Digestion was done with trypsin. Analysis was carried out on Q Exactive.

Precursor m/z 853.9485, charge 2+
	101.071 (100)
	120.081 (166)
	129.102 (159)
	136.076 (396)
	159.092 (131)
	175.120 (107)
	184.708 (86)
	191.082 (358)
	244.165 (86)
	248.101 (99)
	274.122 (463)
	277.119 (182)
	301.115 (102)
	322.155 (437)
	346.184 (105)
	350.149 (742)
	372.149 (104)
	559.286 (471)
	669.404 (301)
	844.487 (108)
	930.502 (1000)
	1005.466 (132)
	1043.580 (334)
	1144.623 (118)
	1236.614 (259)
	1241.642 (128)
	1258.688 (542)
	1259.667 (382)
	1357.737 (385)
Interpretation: YWVNTLSSSPLLGNR
Conf.: 99%
Also possible: none in contention
Calculated mass: 1705.8788 Da; Precursor error: +2.2 ppm; Intensity explained: 59%; Cleavages seen: 8 of 14; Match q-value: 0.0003; Precursor neutral mass: 1705.882 Da; Order not fixed by the main ion series: Y1-W2, P10-L12, G13-N14
Identified fragments:
	101.071 (100) "none"
	120.081 (166) "none"
	129.102 (159) "none"
	136.076 (396) "Y immonium"
	159.092 (131) "W immonium"
	175.120 (107) "y(1)"
	184.708 (86) "none"
	191.082 (358) "none"
	244.165 (86) "none"
	248.101 (99) "none"
	274.122 (463) "none"
	277.119 (182) "none"
	301.115 (102) "none"
	322.155 (437) "a(2)"
	346.184 (105) "y(3)"
	350.149 (742) "b(2)"
	372.149 (104) "none"
	559.286 (471) "none"
	669.404 (301) "y(6)"
	844.487 (108) "none"
	930.502 (1000) "y(9)"
	1005.466 (132) "none"
	1043.580 (334) "y(10)"
	1144.623 (118) "y(11)"
	1236.614 (259) "none"
	1241.642 (128) "y(12)-NH3"
	1258.688 (542) "y(12)"
	1259.667 (382) "none"
	1357.737 (385) "y(13)"